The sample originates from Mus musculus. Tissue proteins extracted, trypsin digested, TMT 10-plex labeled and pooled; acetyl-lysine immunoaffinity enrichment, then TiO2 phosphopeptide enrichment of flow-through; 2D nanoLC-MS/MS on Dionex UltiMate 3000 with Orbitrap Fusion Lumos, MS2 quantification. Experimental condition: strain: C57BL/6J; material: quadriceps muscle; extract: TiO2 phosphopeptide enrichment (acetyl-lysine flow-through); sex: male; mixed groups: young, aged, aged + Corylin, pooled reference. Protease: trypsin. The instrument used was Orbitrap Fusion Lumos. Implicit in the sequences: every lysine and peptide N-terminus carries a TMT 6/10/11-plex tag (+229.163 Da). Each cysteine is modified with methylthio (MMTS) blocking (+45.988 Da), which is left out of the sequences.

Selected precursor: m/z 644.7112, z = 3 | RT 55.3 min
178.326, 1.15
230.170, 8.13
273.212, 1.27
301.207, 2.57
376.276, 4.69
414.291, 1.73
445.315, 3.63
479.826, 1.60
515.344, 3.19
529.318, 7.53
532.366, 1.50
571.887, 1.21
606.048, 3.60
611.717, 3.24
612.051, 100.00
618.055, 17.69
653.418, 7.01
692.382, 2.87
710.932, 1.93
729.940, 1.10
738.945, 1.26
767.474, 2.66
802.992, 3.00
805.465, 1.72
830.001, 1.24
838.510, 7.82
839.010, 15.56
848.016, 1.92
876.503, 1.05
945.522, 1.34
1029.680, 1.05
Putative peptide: ALDYIAS(ph)KGVK
ID confidence: high, 99%
Other candidates: n/a
Error: +0.8 ppm; Explained intensity: 74%; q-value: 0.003; Protein: Alpha-actinin-2 (Actn2, Q9JI91); Protein's organism: Mus musculus; Measured neutral mass: 1931.112 Da; Residues whose order the peaks leave open: G9-V10
Annotated peaks: tag ion = 230.170, a1 = 273.212, b1 = 301.207, y1 = 376.276, b2 = 414.291, y4 2+ = 445.315, y5-H3PO4 2+ = 479.826, y3-NH3 = 515.344, b3 = 529.318, y3 = 532.366, y7-H3PO4 2+ = 571.887, precursor-H3PO4 3+ = 612.051, y8-H3PO4 2+ = 653.418, b4 = 692.382, y9-H3PO4 2+ = 710.932, b10-H3PO4 2+ = 729.940, y10-H3PO4 2+ = 767.474, b5 = 805.465, b6 = 876.503, b7-H3PO4 = 945.522, y6-H3PO4 = 1029.680